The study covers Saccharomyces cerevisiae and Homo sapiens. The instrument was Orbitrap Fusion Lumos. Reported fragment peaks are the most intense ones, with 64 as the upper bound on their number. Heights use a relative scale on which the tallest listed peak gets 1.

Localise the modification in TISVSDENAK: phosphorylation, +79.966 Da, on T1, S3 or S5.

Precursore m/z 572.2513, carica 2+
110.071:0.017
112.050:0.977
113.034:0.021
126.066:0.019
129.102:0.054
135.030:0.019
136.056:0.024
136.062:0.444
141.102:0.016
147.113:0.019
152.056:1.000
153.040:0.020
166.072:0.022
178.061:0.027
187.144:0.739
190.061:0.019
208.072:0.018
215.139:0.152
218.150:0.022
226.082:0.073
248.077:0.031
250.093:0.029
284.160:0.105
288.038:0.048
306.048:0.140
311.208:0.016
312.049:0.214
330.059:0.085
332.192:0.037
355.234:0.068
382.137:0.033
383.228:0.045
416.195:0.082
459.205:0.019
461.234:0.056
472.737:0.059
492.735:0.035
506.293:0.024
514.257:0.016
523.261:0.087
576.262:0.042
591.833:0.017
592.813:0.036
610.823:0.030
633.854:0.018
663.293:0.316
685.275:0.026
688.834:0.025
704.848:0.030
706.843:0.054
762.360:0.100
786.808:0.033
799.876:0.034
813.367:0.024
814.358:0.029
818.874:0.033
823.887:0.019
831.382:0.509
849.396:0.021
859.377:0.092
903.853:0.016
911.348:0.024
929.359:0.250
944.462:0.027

S3 is the modified position, so the peptide reads TIS[Phospho]VSDENAK. ion(s): b2 at 215.139 and y8 at 929.359 | fits: S3 | does not fit: T1. S3 fits b3 at 382.137, y6 at 663.293 and y7 at 762.360; the alternative, S5, fails to.

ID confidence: confident, 99%
What each peak is: a2 (187.144), y8-H3PO4 (831.382), y6 (663.293), y8 (929.359), b2 (215.139), b3-H3PO4 (284.160), y7 (762.360), parent-H3PO4^2+ (523.261), y8-H3PO4^2+ (416.195), y9-H3PO4^2+ (472.737), y4 (461.234), y1-H2O (129.102), b4-H3PO4 (383.228), y5 (576.262), y3 (332.192), b3 (382.137), y9-H3PO4 (944.462), y8-H2O (911.348), y2 (218.150), y1 (147.113)